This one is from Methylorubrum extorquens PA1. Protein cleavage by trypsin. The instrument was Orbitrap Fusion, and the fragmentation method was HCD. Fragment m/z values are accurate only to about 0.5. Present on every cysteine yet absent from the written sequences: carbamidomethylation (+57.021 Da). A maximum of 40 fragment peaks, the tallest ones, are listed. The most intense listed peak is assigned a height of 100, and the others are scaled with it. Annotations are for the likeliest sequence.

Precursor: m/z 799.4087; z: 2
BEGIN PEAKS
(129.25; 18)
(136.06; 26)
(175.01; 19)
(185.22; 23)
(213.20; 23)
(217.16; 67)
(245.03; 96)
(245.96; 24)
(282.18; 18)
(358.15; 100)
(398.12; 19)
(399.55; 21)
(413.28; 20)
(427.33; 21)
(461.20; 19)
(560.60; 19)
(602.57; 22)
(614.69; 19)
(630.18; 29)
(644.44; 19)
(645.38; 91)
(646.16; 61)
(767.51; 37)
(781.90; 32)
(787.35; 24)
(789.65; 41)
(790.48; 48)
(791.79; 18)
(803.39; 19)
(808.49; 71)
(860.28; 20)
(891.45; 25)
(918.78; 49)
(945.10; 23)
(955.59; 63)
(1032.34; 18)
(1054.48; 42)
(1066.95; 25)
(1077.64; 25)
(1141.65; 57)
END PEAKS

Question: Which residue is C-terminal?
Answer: That is arginine (R).

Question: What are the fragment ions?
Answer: 175.01 is y1 +R; 461.20 is y5; 645.38 is y7 +PS; 808.49 is y8 +Y; 955.59 is y9 +M(ox); 1054.48 is y10 +V; 1141.65 is y11 +S; 245.03 is b2 +MI; 358.15 is b3 +L; 217.16 is a2; 136.06 is imm Y

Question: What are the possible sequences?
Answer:
- MILVSVM(ox)YPSGAGTR, very high

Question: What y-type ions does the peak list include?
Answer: y1, y5, y7, y8, y9, y10 and y11.

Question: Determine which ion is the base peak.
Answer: m/z 358.15 is b3: the first 3 residues (MIL), charge 1+.

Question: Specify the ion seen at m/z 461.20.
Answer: The signal at m/z 461.20 is annotated y5: the last 5 residues (GAGTR), charge 1+.